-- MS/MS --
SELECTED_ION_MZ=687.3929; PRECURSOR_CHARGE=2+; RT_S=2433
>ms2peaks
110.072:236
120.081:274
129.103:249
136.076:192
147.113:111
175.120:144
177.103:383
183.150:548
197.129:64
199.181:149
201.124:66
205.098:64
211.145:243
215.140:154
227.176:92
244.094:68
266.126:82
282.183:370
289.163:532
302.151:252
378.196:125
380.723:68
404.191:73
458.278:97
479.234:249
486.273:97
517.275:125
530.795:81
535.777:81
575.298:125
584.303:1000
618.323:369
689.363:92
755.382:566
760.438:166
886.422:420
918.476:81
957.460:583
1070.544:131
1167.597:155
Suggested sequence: LLSPNAQLAVGYK - 0.90
PTMs: none; Chemical formula: C63H104N16O18; Precursor mass error: -0.1 ppm; Order not fixed by the main ion series: P4-Y12
Fragment ions: 147.113 = y1+, 530.795 = y10++, 227.176 = b2+, 129.103 = y1-H2O+, 199.181 = a2+, 136.076 = Y immonium
Apparently also in the isolation window: GFPIAMHTLDGGR (2+, m/z 686.35): 175.120 = y1+, 205.098 = b2+, 289.163 = y3+, 302.151 = b3+, 404.191 = y4+, 486.273 = b5+, 517.275 = y5+, 618.323 = y6+, 755.382 = y7+, 886.422 = y8+, 957.460 = y9+, 1070.544 = y10+, 1167.597 = y11+

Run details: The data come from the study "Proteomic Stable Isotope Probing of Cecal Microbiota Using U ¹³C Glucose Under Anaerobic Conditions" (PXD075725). Experimental condition: organism: mouse cecal microbiota; treatment: 100% U-13C glucose labelling; medium: deoxygenated M9 medium with 0.3 g/L sodium thioglycolate; setting: anaerobic incubation. Proteolysis was carried out with trypsin. MS/MS on Orbitrap Fusion Lumos, fragmentation by HCD.